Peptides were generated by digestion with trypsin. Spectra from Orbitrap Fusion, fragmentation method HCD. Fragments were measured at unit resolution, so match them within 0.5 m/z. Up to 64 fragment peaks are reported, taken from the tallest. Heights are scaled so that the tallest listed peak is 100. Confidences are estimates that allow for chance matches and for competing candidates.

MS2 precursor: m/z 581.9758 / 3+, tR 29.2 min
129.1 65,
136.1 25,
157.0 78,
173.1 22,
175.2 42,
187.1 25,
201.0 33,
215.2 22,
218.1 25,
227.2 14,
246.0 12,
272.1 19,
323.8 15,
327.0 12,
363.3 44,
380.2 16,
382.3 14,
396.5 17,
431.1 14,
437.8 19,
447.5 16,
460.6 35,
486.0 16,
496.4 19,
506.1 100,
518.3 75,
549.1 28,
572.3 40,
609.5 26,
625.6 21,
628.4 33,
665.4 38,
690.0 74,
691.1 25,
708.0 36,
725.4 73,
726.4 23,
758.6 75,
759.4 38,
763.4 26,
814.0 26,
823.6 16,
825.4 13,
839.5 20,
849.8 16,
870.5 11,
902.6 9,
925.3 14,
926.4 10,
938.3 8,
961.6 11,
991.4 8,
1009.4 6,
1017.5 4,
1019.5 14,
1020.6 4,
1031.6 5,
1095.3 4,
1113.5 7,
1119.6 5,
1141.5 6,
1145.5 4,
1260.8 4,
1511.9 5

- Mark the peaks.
  175.2 y1 +R, 628.4 y6, 725.4 y7 +P, 363.3 y7²⁺, 625.6 y12²⁺, 690.0 y13²⁺ +E, 758.6 y14²⁺ +H, 506.1 y14³⁺, 549.1 y15³⁺ +E, 1019.5 b9, 1260.8 b12 +PSG, 157.0 y1-H2O, 961.6 y10-NH3, 814.0 y15-H2O²⁺, 201.0 a2, 460.6 b8²⁺ or y13³⁺, 726.4 y7 M+1, 1020.6 b9 M+1

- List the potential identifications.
  1. VEHEDRGPVPSGIPVR, probability 99%

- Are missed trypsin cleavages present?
  1, located after R6.

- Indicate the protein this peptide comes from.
  Neuronal tyrosine-phosphorylated phosphoinositide-3-kinase adapter 1 (Nyap1, Q6PFX7), residues 662 to 677.